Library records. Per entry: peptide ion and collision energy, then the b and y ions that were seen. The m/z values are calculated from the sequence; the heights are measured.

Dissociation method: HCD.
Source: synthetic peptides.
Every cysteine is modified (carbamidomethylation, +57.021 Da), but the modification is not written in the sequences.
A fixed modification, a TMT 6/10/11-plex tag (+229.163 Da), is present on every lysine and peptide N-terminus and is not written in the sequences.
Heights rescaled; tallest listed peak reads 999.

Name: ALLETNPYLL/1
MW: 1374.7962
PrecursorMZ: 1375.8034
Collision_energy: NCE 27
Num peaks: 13
301.207 60 b1
414.291 120 b2
505.302 60 y4
527.375 180 b3
619.345 20 y5
656.418 330 b4
757.466 310 b5
871.509 999 b6
962.519 10 y8
968.561 70 b7
1075.603 10 y9
1131.625 260 b8
1244.709 410 b9

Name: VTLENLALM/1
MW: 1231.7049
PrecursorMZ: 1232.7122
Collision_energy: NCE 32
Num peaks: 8
329.239 170 b1
430.286 250 b2
543.370 260 b3
672.413 569 b4
786.456 839 b5
899.540 849 b6
970.577 999 b7
1083.661 430 b8

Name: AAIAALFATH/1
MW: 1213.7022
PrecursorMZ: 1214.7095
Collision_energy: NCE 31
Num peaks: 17
156.077 80 y1
257.124 70 y2
301.207 70 b1
328.162 50 y3
372.244 220 b2
475.230 70 y4
485.328 360 b3
556.366 470 b4
588.314 40 y5
627.403 999 b5
659.351 70 y6
730.388 70 y7
740.487 989 b6
887.555 699 b7
914.509 30 y9
958.592 609 b8
1059.640 350 b9

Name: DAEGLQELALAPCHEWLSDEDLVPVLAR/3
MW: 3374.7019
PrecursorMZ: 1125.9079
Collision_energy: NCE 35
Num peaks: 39
175.119 190 y1
246.156 60 y2
345.197 170 b1
359.240 70 y3
416.234 100 b2
458.309 20 y4
545.277 250 b3
555.361 749 y5
602.298 350 b4
654.430 140 y6
715.382 579 b5
767.514 539 y7
843.441 420 b6
867.938 60 b14^2+
882.541 150 y8
889.957 70 y15^2+
932.459 220 b15^2+
972.484 999 b7
1011.583 410 y9
1018.499 140 y17^2+
1025.499 80 b16^2+
1054.017 40 y18^2+
1082.041 60 b17^2+
1085.568 559 b8
1126.610 500 y10
1156.605 889 b9
1183.070 20 b19^2+
1213.642 639 y11
1269.689 509 b10
1305.105 70 b21^2+
1326.726 420 y12
1340.726 519 b11
1361.647 20 b22^2+
1411.181 20 b23^2+
1512.806 539 y13
1597.809 30 b13
1641.848 240 y14
1778.907 90 y15
1938.938 40 y16

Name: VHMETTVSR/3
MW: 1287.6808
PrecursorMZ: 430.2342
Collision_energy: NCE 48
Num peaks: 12
175.119 250 y1
233.652 120 b2^2+
262.151 120 y2
299.173 10 b3^2+
329.239 999 b1
361.219 80 y3
363.694 10 b4^2+
462.267 100 y4
466.298 519 b2
563.315 90 y5
597.338 20 b3
692.357 50 y6

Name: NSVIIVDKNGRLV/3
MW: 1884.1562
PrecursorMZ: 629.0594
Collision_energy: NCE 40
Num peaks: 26
118.086 50 y1
231.170 539 y2
344.213 260 b1
387.271 50 y3
431.245 500 b2
444.293 80 y4
458.301 859 y6^2+
515.814 110 y7^2+
530.314 729 b3
558.336 450 y5
565.348 110 y8^2+
621.890 90 y9^2+
643.398 999 b4
678.432 220 y10^2+
721.443 100 b9^2+
727.966 90 y11^2+
749.953 120 b10^2+
756.482 370 b5
771.482 160 y12^2+
855.550 160 b6
915.594 130 y6
970.577 340 b7
1030.621 130 y7
1129.689 100 y8
1242.773 80 y9
1355.857 90 y10

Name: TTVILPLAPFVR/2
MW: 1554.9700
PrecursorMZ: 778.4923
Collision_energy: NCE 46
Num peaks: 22
175.119 619 y1
274.187 90 y2
331.218 420 b1
421.256 20 y3
432.266 759 b2
513.329 150 y9^2+
518.309 290 y4
531.334 999 b3
589.346 120 y5
644.418 949 b4
702.430 40 y6
757.502 559 b5
799.482 340 y7
854.555 20 b6
912.567 120 y8
967.639 40 b7
1025.651 100 y9
1038.676 20 b8
1124.719 50 y10
1225.767 50 y11
1282.797 10 b10
1381.866 10 b11

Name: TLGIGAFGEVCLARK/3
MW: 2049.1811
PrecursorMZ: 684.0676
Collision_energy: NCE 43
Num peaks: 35
266.692 20 y2^2+
302.211 50 y3^2+
331.218 999 b1
358.753 90 y4^2+
376.276 809 y1
438.768 60 y5^2+
444.302 390 b2
488.302 340 y6^2+
501.323 799 b3
532.377 40 y2
581.334 70 y8^2+
603.414 60 y3
614.407 280 b4
654.868 90 y9^2+
671.429 539 b5
690.387 80 y10^2+
716.498 50 y4
718.898 190 y11^2+
742.466 490 b6
775.440 70 y12^2+
803.951 180 y13^2+
837.964 20 b14^2+
860.492 200 y14^2+
876.529 80 y5
889.534 100 b7
946.556 170 b8
975.597 80 y6
1075.599 160 b9
1104.640 40 y7
1161.661 160 y8
1174.667 40 b10
1308.730 110 y9
1379.767 40 y10
1436.788 150 y11
1606.894 30 y13

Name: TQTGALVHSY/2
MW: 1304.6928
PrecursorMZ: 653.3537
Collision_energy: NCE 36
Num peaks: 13
182.081 30 y1
269.113 30 y2
331.218 40 b1
406.172 150 y3
459.276 60 b2
505.241 10 y4
519.301 40 b8^2+
560.324 50 b3
562.817 40 b9^2+
617.346 170 b4
688.383 819 b5
801.467 999 b6
900.535 579 b7